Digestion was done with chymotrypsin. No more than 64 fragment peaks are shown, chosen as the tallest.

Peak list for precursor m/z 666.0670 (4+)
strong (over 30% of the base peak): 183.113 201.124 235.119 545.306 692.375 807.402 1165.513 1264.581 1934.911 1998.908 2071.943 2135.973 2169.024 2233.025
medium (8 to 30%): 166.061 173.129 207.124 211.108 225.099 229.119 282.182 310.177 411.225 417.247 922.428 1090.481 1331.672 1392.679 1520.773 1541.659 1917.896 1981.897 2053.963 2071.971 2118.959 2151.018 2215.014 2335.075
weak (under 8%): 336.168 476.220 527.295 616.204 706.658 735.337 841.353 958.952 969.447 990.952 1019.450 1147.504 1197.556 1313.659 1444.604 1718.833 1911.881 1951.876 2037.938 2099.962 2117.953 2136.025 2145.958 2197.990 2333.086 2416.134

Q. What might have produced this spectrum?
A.
#1 EVVTPHSEM[+15.9949]DKKVENDDFQREL (confidence 99%)

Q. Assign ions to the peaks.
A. 417.247 is y_3 | 545.306 is y_4 | 692.375 is y_5 | 807.402 is y_6 | 922.428 is y_7 | 1165.513 is y_9 | 1264.581 is y_10 | 1392.679 is y_11 | 1520.773 is y_12 | 1911.881 is y_15 | 1998.908 is y_16 | 2135.973 is y_17 | 2233.025 is y_18 | 229.119 is b_2 | 527.295 is y_4-H2O | 1019.450 is y_8-NH3 | 1147.504 is y_9-H2O | 1718.833 is y_14-CH4SO | 1934.911 is y_16-CH4SO | 1981.897 is y_16-NH3 | 990.952 is y_16-H2O++ | 2071.971 is y_17-CH4SO | 2117.953 is y_17-H2O | 2118.959 is y_17-NH3 | 2169.024 is y_18-CH4SO | 2215.014 is y_18-H2O | 2416.134 is y_20-NH3 | 211.108 is b_2-H2O | 310.177 is b_3-H2O | 411.225 is b_4-H2O | 1951.876 is b_17-H2O | 201.124 is a_2 | 207.124 is internal-PH-CO | 225.099 is internal-HS | 235.119 is internal-PH | 336.168 is internal-TPH

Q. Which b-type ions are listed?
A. b2.

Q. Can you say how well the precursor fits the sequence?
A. The m/z should be 666.0670 in theory, so the error is 0.0 ppm.

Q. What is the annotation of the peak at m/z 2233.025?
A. The ion at m/z 2233.025 is y_18, corresponding to the last 18 residues (PHSEMDKKVENDDFQREL), charge 1+.